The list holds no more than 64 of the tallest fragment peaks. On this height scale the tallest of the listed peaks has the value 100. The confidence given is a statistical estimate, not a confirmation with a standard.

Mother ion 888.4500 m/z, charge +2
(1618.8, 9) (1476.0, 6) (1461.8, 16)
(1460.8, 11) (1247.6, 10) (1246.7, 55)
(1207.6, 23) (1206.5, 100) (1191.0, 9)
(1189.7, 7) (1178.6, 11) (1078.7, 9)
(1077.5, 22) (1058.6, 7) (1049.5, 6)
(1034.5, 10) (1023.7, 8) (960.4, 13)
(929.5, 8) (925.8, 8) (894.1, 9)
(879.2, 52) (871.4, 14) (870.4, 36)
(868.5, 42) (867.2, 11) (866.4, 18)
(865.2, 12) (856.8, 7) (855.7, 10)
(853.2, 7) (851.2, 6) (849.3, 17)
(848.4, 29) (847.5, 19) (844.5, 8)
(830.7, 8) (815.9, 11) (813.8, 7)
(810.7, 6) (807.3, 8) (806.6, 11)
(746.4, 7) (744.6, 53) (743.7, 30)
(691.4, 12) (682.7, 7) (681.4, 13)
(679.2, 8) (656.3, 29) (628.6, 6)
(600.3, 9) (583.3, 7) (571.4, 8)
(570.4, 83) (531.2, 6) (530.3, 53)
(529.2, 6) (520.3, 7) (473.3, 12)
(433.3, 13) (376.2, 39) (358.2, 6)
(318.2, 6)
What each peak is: 376.2 = y1; 473.3 = y2; 570.4 = y3; 929.5 = y6; 1058.6 = y7; 1189.7 = y8; 1246.7 = y9; 358.2 = b2; 530.3 = b4; 847.5 = b7; 1077.5 = b9; 1206.5 = b10; 1049.5 = a9; 1178.6 = a10; 681.4 = y4-H2O or y10²⁺; 879.2 = precursor-H2O²⁺; 531.2 = b4+i; 571.4 = y3+i; 1078.7 = b9+i; 1207.6 = b10+i; 1247.6 = y9+i
ID: (+229.16)-GAGDGMETEEPPK(+229.16) - firm, 99%
Modified residues: a TMT 6/10/11-plex tag on the N-terminus and a TMT 6/10/11-plex tag on K13
Elemental formula: C69[13C]8H124N16[15N]2O27S
Theoretical neutral mass: 1774.8813 Da
Error: +2.3 ppm
Share of listed intensity explained: 49%
Bonds covered: 9 of 12
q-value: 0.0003
Species: Homo sapiens
Precursor neutral mass: 1774.885 Da

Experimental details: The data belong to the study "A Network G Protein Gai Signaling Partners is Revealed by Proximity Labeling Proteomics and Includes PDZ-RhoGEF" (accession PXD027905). Sample from Homo sapiens. Protein cleavage by trypsin. Acquisition: CID on Orbitrap Fusion. MS2 resolution: low (0.5 m/z tolerance).